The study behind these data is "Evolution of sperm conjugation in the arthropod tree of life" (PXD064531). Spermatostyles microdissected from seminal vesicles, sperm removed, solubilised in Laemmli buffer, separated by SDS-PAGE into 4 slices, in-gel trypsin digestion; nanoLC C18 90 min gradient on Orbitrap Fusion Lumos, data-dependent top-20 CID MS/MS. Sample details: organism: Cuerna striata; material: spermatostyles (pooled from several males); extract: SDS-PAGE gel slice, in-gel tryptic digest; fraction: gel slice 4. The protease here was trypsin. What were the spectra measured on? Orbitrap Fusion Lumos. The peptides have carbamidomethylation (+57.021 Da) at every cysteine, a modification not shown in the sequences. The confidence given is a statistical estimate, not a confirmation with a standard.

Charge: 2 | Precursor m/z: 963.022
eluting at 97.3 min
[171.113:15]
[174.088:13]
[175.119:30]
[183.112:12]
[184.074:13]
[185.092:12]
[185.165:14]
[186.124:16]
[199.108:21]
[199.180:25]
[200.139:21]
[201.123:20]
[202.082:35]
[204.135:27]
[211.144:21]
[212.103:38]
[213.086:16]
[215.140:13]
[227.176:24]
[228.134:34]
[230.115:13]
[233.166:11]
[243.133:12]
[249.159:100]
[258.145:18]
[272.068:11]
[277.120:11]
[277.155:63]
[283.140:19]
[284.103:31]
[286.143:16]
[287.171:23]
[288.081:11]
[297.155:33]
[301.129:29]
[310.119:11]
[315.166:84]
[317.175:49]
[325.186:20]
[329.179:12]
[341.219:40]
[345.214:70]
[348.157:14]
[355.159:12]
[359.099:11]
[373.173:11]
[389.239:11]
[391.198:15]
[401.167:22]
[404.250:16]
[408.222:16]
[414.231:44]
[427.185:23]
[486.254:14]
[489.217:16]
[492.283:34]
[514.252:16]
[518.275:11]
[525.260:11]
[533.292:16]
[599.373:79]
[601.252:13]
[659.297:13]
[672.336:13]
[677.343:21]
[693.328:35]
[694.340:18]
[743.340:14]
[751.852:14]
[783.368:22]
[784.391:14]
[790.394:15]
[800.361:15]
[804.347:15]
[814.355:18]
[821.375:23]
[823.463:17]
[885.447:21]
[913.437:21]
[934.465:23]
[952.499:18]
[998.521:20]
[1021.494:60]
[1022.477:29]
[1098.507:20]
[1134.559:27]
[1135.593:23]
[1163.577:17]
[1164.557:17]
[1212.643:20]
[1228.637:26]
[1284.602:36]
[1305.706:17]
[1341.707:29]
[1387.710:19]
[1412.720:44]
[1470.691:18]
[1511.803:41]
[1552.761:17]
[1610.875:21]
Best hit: NSLVVAEFLESHPLIEK
Certainty: secure, 99%
PTMs: none
Formula: C88H141N21O27
Calculated monoisotopic mass: 1924.0306 Da
Backbone bonds with an ion: 11 of 16
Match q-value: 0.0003
From protein: cystathionine gamma-lyase (g.16998, A0A1B6GWF6)
Measured neutral mass: 1924.029 Da
Order taken from the database: N1-S2, S11-H12, P13-L14, I15-K17
Interpreted peaks: 389.239 = y3, 599.373 = y5, 823.463 = y7, 952.499 = y8, 533.292 = y9^2, 1212.643 = y10, 1341.707 = y11, 1412.720 = y12, 1511.803 = y13, 1610.875 = y14, 202.082 = b2, 315.166 = b3, 414.231 = b4, 258.145 = y2-H2O, 184.074 = b2-H2O, 297.155 = b3-H2O, 174.088 = a2, 287.171 = a3
Likely co-fragmented peptide: IYLDDGLISLQCESIGK, 2+, precursor 962.49. Ions: 204.135 = y2, 277.155 = b2, 404.250 = y4, 790.394 = b7, 821.375 = y7, 934.465 = y8, 1021.494 = y9